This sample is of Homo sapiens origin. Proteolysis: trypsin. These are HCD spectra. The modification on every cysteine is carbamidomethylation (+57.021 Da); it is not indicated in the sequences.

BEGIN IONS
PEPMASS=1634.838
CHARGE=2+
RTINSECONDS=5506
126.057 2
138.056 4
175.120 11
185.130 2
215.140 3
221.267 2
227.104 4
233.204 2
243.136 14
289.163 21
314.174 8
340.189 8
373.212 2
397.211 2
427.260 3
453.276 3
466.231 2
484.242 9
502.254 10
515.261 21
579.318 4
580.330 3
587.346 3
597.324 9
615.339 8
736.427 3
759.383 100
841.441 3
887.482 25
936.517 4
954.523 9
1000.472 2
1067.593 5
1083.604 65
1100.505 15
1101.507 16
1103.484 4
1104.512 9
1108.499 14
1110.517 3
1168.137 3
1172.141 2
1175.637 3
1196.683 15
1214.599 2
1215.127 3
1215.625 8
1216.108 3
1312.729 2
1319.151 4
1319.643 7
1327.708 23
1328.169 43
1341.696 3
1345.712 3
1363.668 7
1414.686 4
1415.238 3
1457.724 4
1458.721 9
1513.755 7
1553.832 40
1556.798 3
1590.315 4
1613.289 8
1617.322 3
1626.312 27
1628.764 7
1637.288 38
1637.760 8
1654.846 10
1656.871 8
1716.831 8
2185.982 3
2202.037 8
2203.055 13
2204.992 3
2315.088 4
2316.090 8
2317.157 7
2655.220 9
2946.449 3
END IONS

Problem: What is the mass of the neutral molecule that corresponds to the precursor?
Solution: 3267.661 Da = 2 × (m/z − 1.00728).

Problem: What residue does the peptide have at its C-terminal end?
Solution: That is arginine (R).

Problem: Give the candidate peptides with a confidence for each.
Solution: LEISTAPEIINCCLTPEMLPVKPFPENR
Confidence: high, 99%

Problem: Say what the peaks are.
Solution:
mz,ion
175.120,y1
289.163,y2
515.261,y4
759.383,y6
887.482,y7
1083.604,y9
1196.683,y10
1327.708,y11
1553.832,y13
1654.846,y14
2202.037,y18
1214.599,y20^2+
1513.755,y26^2+
243.136,b2
615.339,b6
841.441,b8
954.523,b9
1067.593,b10
1341.696,b12
1319.151,y22-NH3^2+
597.324,b6-H2O
936.517,b9-H2O
215.140,a2
587.346,a6
1626.312,p-NH3^2+
227.104,int. PE
340.189,int. PEI
373.212,int. ISTA
453.276,int. PEII
1319.643,y22-NH3^2+ iso1
2203.055,y18 iso1

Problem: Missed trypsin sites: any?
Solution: It has none.

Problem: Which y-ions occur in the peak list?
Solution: y1, y2, y4, y6, y7, y9, y10, y11, y13, y14, y18, y20 and y26.

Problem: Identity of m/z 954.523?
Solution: m/z 954.523 is due to b9, that is, the first 9 residues (LEISTAPEI), charge 1+.

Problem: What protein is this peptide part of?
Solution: Dedicator of cytokinesis protein 8 (DOCK8, Q8NF50), residues 510 to 537.